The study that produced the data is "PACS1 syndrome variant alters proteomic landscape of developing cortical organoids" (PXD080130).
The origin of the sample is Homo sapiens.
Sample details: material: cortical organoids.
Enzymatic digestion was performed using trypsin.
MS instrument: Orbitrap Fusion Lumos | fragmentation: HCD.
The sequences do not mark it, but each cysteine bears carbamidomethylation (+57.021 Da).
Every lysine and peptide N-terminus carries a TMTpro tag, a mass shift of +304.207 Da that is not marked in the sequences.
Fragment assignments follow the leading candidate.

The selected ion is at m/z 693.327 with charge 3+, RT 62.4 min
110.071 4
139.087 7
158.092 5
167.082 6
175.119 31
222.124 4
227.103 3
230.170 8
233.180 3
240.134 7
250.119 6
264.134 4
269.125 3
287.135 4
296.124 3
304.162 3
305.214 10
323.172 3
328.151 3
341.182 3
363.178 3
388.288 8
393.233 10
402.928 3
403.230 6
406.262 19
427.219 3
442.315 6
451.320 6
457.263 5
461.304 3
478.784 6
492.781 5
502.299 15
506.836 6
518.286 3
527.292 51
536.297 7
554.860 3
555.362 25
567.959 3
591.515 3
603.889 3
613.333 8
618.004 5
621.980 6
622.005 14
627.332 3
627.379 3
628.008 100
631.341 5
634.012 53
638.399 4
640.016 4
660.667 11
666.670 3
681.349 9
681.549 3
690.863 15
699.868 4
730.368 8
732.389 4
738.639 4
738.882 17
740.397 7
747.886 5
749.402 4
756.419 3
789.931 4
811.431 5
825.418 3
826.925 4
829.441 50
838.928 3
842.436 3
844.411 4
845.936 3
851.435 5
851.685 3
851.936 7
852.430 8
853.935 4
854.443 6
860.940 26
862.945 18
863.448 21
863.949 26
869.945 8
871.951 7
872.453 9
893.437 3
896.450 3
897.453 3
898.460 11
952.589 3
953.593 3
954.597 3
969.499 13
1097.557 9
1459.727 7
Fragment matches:
175.119,y1 +R
304.162,y2 +E
403.230,y3 +V
502.299,y4 +V
631.341,y5 +E
732.389,y6 +T
829.441,y7 +P
406.262,b1 +T
158.092,y1-NH3
287.135,y2-NH3
613.333,y5-H2O
811.431,y7-H2O
898.460,y8-H3PO4
969.499,y9-H3PO4
1097.557,y10-H3PO4
627.332,y11-H3PO4++
393.233,b5-H3PO4++
457.263,b6-H3PO4++
492.781,b7-H3PO4++
838.928,b13-H3PO4++
660.667,p-H3PO4+++
328.151,internal PTE
427.219,internal PTEV
305.214,whole tag
Call: TPGS(ph)RQAS(ph)PTEVVER [weak, 50%]; or T(ph)PGSRQAS(ph)PTEVVER [weak, 45%]
Localization is not certain.
From protein: Pumilio homolog 2 (PUM2, Q8TB72); Species: Homo sapiens; Measured neutral mass: 2076.959 Da